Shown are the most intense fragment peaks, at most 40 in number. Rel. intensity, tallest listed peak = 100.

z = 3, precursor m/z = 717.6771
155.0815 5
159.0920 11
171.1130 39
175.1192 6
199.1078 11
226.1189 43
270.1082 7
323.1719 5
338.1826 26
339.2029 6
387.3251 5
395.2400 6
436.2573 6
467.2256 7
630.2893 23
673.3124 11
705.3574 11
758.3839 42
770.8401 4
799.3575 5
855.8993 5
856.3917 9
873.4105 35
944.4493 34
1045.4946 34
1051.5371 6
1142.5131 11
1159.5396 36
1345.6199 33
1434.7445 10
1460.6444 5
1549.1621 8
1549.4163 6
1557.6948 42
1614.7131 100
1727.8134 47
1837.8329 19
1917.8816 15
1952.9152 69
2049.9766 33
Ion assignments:
y1 +R	175.1192
y2 +Y	338.1826
y3 +E	467.2256
y4 +Y	630.2893
y5 +K	758.3839
y6 +D	873.4105
y7 +A	944.4493
y8 +T	1045.4946
y9 +N	1159.5396
y10 +W	1345.6199
y10(2+)	673.3124
y11 +D	1460.6444
y12 +P	1557.6948
y13 +G	1614.7131
y14 +I	1727.8134
y16 +PQ	1952.9152
y17 +P	2049.9766
b2 +TP	199.1078
y6-NH3	856.3917
y9-NH3	1142.5131
y12-NH3(2+)	770.8401
y13-NH3(2+)	799.3575
y14-NH3(2+)	855.8993
a2	171.1130
GP internal	155.0815
PQ internal	226.1189
GPD internal	270.1082
PPQ internal	323.1719
PQI internal	339.2029
PPQI internal	436.2573
imm W	159.0920
Sequences that fit:
  TPPQIGPDWNTADKYEYR (99%)
Modified residues: none | Chemical formula: C97H139N25O31 | Monoisotopic mass: 2150.0069 Da | Mass error: +1.2 ppm | Matched intensity: 90% | Protein match: Membrane protein insertase YidC (yidC, A0A0B7GU02) | Protein positions: 224-241

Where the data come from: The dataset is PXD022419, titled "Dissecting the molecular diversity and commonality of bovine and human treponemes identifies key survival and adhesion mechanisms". Conditions of this sample: organism: Treponema phagedenis; material: cell pellet. The proteins were cleaved with trypsin. Measurements were performed with Q Exactive as the instrument.